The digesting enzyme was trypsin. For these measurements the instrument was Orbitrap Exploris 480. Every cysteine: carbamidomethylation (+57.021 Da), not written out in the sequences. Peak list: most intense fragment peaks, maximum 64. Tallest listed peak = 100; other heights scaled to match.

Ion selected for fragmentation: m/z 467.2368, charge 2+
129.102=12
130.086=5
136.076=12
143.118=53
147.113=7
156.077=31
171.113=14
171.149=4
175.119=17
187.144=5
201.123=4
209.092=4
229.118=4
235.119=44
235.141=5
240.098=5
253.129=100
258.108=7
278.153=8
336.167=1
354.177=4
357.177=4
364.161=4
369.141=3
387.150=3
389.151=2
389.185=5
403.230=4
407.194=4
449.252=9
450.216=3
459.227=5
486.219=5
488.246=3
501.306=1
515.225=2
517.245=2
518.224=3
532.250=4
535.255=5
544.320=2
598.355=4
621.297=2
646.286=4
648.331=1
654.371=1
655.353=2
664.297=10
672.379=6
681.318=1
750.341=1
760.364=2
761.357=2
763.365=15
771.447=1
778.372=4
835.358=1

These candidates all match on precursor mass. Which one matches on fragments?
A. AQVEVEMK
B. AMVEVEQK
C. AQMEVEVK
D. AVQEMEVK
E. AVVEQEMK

E
The b and y ion matches total 3 for A, 1 for B, 1 for C, 3 for D and 7 for E.

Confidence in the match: 99%
Marked peaks: a2+ at 143.118, y6+ at 763.365, b2+ at 171.113, y1-H2O+ at 129.102, y5+ at 664.297, y2+ at 278.153, y1+ at 147.113, internal-VEQE at 486.219, y1-NH3+ at 130.086, y3-H2O+ at 389.185, y4+ at 535.255, internal-VEQ at 357.177, y5-H2O+ at 646.286, y3+ at 407.194, y4-NH3+ at 518.224, internal-EQE-H2O at 369.141, internal-EQE at 387.150, y4-H2O+ at 517.245, internal-QEM at 389.151